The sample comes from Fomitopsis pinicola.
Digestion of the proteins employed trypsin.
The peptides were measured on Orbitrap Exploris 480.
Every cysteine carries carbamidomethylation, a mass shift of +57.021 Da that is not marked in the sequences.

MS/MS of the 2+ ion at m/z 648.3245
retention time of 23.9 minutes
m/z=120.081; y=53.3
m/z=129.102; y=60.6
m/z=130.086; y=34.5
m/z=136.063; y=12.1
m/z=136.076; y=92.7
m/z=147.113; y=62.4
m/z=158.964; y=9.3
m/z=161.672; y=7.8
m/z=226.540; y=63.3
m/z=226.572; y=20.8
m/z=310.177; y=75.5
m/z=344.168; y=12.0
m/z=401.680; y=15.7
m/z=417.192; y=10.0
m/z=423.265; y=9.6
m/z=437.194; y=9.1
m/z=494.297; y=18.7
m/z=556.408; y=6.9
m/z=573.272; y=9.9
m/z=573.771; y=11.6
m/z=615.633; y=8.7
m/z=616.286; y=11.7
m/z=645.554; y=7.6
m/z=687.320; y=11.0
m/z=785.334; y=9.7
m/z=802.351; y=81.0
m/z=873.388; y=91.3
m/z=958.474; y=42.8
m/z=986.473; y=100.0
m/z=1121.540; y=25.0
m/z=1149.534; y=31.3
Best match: RMEQAADALYK, confident
Theoretical neutral mass: 1294.6340 Da; Precursor mass error: +0.4 ppm; Precursor neutral mass: 1294.634 Da; Residues the ladder does not order: R1-E3, Q4-A5
Ion assignments: 986.473 [b9], 136.076 [immonium Y], 873.388 [b8], 802.351 [b7], 310.177 [y2], 147.113 [y1], 129.102 [y1-H2O], 958.474 [a9], 130.086 [y1-NH3], 1149.534 [b10], 1121.540 [y10-H2O], 494.297 [y4], 401.680 [b7²⁺], 344.168 [b6²⁺], 616.286 [b5], 687.320 [b6], 417.192 [b3], 423.265 [y3], 437.194 [b8²⁺]